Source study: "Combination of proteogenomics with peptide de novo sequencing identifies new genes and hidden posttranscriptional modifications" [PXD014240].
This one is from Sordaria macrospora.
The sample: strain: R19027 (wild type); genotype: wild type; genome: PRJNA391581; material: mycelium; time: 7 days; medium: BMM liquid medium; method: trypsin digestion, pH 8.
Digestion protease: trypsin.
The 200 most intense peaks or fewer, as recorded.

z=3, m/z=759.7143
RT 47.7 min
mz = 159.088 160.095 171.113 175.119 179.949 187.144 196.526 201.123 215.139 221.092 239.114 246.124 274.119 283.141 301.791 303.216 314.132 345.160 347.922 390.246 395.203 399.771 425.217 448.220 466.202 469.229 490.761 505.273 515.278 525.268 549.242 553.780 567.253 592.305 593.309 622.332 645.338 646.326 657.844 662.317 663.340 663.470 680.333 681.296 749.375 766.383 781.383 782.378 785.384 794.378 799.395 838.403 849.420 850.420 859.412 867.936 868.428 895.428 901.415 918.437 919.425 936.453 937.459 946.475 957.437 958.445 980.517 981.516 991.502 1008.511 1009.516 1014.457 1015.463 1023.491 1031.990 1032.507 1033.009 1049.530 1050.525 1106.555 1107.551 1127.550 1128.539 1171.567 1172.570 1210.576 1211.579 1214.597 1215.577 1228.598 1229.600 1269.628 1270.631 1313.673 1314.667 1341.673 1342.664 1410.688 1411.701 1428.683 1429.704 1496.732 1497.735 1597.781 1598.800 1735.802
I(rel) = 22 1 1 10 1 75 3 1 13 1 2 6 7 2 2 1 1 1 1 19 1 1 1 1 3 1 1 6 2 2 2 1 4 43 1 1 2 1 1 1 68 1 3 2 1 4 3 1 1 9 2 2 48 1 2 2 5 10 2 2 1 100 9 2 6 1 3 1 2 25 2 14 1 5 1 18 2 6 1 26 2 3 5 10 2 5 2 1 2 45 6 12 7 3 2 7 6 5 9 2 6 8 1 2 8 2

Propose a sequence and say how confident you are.
1) TIGDGVHTGGIYGISWASDSKR, probability 99%

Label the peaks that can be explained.
mz,ion
175.119,y1
303.216,y2
390.246,y3
505.273,y4
592.305,y5
663.340,y6
849.420,y7
425.217,y7++
936.453,y8
1049.530,y9
525.268,y9++
1106.555,y10
553.780,y10++
1269.628,y11
1496.732,y14
1597.781,y15
799.395,y15++
867.936,y16++
1031.990,y20++
215.139,b2
680.333,b7
781.383,b8
838.403,b9
895.428,b10
448.220,b10++
1008.511,b11
1171.567,b12
1228.598,b13
1341.673,b14
1428.683,b15
645.338,y6-H2O
646.326,y6-NH3
918.437,y8-H2O
919.425,y8-NH3
1032.507,y9-NH3
859.412,y16-NH3++
1023.491,y20-NH3++
662.317,b7-H2O
1210.576,b13-H2O
1410.688,b15-H2O
187.144,a2
980.517,a11
171.113,int IG
201.123,int IS
221.092,int YG
239.114,int HT
246.124,int SW-CO
274.119,int SW
395.203,int GVHT
593.309,y5 isotope
850.420,y7 isotope
937.459,y8 isotope
981.516,a11 isotope
1009.516,b11 isotope
1050.525,y9 isotope
1107.551,y10 isotope
1172.570,b12 isotope
1211.579,b13-H2O isotope
1229.600,b13 isotope
1270.631,y11 isotope
1497.735,y14 isotope